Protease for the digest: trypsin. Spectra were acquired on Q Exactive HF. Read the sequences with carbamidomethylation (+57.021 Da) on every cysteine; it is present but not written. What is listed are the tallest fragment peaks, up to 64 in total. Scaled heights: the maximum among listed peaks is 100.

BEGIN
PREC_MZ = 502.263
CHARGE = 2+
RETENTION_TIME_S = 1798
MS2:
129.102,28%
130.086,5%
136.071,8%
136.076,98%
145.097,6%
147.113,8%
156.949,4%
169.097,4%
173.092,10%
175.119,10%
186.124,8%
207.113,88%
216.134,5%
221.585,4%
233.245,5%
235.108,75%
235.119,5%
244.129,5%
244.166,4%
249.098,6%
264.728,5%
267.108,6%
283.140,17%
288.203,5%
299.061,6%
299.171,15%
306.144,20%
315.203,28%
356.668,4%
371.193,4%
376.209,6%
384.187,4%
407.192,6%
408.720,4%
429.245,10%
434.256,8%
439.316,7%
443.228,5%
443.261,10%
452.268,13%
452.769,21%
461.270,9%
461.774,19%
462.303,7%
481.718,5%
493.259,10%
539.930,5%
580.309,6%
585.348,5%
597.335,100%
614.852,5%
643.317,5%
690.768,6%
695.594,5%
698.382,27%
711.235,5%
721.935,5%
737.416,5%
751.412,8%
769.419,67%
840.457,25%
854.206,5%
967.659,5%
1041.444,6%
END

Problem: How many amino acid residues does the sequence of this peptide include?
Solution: Number of residues: 10.

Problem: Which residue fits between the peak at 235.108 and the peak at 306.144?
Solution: The observed gap, 71.036, agrees with the residue mass of alanine (A), 71.037.

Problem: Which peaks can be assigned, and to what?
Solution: 597.335 = y6+, 136.076 = imm Y, 207.113 = a2+, 235.108 = b2+, 769.419 = y8+, 315.203 = y3+, 129.102 = y1-H2O+, 698.382 = y7+, 840.457 = y9+, 306.144 = b3+, 283.140 = int. PAN, 299.171 = y6++, 493.259 = parent-H2O++, 173.092 = int. AT, 429.245 = y4+, 147.113 = y1+, 751.412 = y8-H2O+, 407.192 = b4+, 145.097 = int. AT-CO, 580.309 = y6-NH3+, 376.209 = y8-H2O++, 130.086 = y1-NH3+, 244.129 = int. AAT, 384.187 = int. TPAN, 169.097 = int. PA

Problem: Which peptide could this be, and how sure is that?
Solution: YAATPANPAK (secure, 99%)

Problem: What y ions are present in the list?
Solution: y1, y3, y4, y6, y7, y8 and y9.

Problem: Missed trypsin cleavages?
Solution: Zero missed sites.

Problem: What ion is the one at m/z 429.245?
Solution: m/z 429.245, ion y4+, the last 4 residues (NPAK), charge 1+.

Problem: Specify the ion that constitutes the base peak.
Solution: The peak at m/z 597.335 comes from y6+, that is, the last 6 residues (PANPAK), charge 1+.